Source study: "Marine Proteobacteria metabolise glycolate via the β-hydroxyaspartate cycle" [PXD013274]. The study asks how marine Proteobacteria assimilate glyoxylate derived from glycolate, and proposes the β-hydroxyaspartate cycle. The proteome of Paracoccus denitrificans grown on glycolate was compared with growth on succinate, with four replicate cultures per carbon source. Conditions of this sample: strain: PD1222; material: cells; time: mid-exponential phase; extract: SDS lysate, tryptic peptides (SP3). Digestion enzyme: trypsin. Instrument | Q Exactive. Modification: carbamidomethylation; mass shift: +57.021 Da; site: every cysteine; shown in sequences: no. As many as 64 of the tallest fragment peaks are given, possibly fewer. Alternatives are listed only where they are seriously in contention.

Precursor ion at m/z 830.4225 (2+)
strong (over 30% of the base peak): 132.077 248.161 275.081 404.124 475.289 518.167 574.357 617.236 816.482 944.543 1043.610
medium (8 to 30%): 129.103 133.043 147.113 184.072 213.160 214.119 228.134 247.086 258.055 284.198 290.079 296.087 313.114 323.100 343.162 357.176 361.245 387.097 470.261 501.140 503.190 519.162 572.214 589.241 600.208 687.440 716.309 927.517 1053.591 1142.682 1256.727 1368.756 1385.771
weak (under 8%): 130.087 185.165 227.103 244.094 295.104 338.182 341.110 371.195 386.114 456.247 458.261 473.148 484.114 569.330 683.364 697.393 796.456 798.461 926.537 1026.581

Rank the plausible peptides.
- NCENVVQEIVNLTK 0.99

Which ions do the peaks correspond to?
y1-18 129.103, y1-17 130.087, imm C(cam) 133.043, y1 147.113, int(IV-28) 185.165, int(IV) 213.160, int(NV) 214.119, int(VQ) 228.134, int(EN) 244.094, a2 247.086, y2 248.161, b2-17 258.055, b2 275.081, int(CE) 290.079, int(ENV) 343.162, int(VQE) 357.176, y3 361.245, int(QEI) 371.195, b3-18 386.114, b3-17 387.097, b3 404.124, int(VVQE) 456.247, y4-17 458.261, int(VQEI) 470.261, y4 475.289, b4-17 501.140, int(CENV) 503.190, b4 518.167, y5 574.357, a5 589.241, b5-17 600.208, b5 617.236, y6 687.440, b6 716.309, y7 816.482, y8-18 926.537, y8-17 927.517, y8 944.543, y9-17 1026.581, y9 1043.610, y10 1142.682, y11 1256.727, y12 1385.771

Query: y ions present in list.
y1, y2, y3, y4, y5, y6, y7, y8, y9, y10, y11 and y12.

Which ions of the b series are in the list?
b2, b3, b4, b5 and b6.